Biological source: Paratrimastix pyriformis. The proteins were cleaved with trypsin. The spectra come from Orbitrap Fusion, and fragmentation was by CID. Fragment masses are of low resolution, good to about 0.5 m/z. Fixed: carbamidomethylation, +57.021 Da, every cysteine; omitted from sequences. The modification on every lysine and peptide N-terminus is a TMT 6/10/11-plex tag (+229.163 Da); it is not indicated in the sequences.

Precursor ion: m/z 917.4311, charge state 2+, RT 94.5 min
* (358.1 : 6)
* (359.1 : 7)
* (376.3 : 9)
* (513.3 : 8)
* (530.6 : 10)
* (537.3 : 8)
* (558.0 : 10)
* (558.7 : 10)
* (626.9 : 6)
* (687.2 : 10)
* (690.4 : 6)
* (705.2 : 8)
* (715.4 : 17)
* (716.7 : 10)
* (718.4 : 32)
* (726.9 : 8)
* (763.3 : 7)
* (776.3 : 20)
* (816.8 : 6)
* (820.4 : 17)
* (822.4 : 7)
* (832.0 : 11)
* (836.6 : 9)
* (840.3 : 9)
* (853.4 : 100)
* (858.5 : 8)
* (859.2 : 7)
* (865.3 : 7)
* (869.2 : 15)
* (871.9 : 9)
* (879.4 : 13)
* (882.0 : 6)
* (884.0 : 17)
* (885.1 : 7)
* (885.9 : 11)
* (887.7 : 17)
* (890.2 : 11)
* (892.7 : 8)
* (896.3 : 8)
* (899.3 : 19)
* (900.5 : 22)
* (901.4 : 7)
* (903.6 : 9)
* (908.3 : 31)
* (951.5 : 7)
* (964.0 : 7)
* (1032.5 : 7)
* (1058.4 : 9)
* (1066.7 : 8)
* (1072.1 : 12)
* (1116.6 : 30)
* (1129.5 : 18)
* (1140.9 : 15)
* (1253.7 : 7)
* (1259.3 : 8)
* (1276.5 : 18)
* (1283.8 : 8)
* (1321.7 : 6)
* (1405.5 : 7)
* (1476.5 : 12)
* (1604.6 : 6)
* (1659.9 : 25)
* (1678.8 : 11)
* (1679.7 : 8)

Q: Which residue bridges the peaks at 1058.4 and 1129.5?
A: That is a gap of 71.1, so it matches alanine (A) (residue mass 71.0).

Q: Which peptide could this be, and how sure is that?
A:
#1 GAAECPGWAWGATDR	99%

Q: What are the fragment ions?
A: y_6 (705.2); y_7 (776.3); y_10 (1116.6); y_11 (1276.5); y_12 (1405.5); y_13 (1476.5); b_2 (358.1); b_5 (718.4); b_8 (1058.4); b_9 (1129.5); b_14 (1659.9); a_5 (690.4); parent-H2O^2 (908.3)